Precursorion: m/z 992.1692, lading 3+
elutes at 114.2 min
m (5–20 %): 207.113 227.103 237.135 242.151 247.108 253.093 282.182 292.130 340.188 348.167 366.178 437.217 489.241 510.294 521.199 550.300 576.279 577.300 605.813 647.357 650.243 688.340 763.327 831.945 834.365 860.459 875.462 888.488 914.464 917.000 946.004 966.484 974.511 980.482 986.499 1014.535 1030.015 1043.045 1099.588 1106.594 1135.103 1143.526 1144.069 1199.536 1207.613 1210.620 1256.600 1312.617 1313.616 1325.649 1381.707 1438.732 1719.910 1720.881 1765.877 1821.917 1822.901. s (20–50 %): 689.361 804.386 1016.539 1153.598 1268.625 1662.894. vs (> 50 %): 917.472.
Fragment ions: y4 489.241, y5 576.279, y6 689.361, y7 804.386, y8 917.472, y9 1016.539, y10 1153.598, y10^2 577.300, y11 1268.625, y12 1381.707, y15 1662.894, y15^2 831.945, y16^2 888.488, y17^2 946.004, y18^2 1014.535, y20^2 1106.594, b2 292.130, b4 521.199, b5 650.243, b6 763.327, b7 834.365, b10 1199.536, b11 1312.617, b16 1821.917, precursor-NH3^3 986.499, internal HV 237.135, internal HD 253.093, internal LPA 282.182, internal LHD 366.178, internal ALHD 437.217, internal PAIID 510.294, internal PAIIDH 647.357, b11+i 1313.616
Call: [Carbamidomethyl]-FSNDEIALHDLPAIIDHVLDISGQER
Confidence: medium

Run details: The sample derives from Bombyx mori. Conditions of this sample: material: whole animal; time: egg, freshly laid (white); stage: egg. The digesting enzyme was trypsin. Instrument: Orbitrap Exploris 480, HCD.